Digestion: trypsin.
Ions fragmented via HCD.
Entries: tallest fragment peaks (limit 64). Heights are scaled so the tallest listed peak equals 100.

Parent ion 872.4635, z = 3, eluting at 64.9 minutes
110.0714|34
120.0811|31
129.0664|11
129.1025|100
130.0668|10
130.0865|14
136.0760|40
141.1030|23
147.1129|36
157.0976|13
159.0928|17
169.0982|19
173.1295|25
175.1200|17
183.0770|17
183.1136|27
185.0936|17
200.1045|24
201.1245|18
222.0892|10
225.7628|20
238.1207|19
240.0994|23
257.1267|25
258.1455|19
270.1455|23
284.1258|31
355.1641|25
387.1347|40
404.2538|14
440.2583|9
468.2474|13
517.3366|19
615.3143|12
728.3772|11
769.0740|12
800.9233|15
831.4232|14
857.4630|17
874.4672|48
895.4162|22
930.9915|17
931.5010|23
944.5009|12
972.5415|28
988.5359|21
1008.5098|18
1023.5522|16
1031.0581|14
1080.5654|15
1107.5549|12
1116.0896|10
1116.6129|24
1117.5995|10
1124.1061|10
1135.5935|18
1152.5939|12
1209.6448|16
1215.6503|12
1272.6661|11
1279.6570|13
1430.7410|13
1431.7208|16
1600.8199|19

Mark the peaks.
{"147.1129": "y(1)", "404.2538": "y(4)", "517.3366": "y(5)", "972.5415": "y(10)", "1135.5935": "y(11)", "1272.6661": "y(12)", "1430.7410": "y(14)", "1600.8199": "y(16)", "800.9233": "y(16)++", "857.4630": "y(17)++", "930.9915": "y(18)++", "1080.5654": "y(21)++", "1116.0896": "y(22)++", "201.1245": "b(2)", "129.1025": "y(1)-H2O", "130.0865": "y(1)-NH3", "1117.5995": "y(11)-H2O", "1107.5549": "y(22)-NH3++", "183.1136": "b(2)-H2O", "270.1455": "b(3)-H2O", "173.1295": "a(2)", "258.1455": "int LGS", "284.1258": "int PAD", "355.1641": "int PADA", "468.2474": "int PADAL", "615.3143": "int PADALF", "110.0714": "imm H", "120.0811": "imm F", "136.0760": "imm Y", "931.5010": "y(18)++ isotope"}

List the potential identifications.
ISSPADALFIGLGTHYVPSGDLGSLK [0.99]

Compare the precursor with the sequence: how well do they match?
From the calculated m/z, 872.4620, an error of +1.7 ppm follows.